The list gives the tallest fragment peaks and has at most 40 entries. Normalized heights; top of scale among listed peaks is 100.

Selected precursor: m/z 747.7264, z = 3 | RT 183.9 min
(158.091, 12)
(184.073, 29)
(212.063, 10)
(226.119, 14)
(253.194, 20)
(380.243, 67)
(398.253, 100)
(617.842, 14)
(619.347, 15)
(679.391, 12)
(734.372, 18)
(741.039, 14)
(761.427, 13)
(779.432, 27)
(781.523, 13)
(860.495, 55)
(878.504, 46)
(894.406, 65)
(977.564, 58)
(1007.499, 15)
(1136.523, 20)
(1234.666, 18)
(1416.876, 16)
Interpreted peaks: 619.347 y5, 734.372 y6, 894.406 y7, 1007.499 y8, 1136.523 y9, 779.432 b7, 878.504 b8, 977.564 b9, 1234.666 b11, 617.842 b11^2+, 226.119 b2-18, 761.427 b7-18, 860.495 b8-18
Suggested sequence: [Carbamyl]-VTLAHLTVVQELC[Carbamidomethyl]DMDLLK - 35%
Observed mass: 2240.157 Da

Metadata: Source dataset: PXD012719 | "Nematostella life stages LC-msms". Sampled organism(s): Nematostella vectensis. The protein sample was treated with trypsin for digestion. Measured on Q Exactive (HCD).